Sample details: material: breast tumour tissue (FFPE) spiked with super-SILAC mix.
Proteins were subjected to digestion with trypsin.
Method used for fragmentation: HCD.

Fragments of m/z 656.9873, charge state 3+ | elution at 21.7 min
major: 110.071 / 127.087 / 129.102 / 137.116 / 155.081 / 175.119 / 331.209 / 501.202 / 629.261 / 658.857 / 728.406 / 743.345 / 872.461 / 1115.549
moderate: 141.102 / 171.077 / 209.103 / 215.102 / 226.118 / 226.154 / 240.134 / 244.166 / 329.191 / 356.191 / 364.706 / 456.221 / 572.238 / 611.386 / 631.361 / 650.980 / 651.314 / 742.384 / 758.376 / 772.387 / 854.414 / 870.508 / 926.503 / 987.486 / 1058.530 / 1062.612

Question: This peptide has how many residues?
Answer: Residues: 21.

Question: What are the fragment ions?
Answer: 127.087 = internal-GP-28, 155.081 = internal-GP, 175.119 = y1, 226.118 = internal-AGP, 226.154 = internal-PK, 331.209 = y3, 356.191 = y7-17^2, 364.706 = y7^2, 456.221 = b10^2, 501.202 = b5, 572.238 = b6, 629.261 = b7, 631.361 = y6, 650.980 = p-18^3, 651.314 = p-17^3, 728.406 = y7, 854.414 = b9, 872.461 = y9, 987.486 = y10, 1058.530 = y11, 1115.549 = y12

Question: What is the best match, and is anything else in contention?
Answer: GDRGDAGPKGADGSPGKDGVR, 99%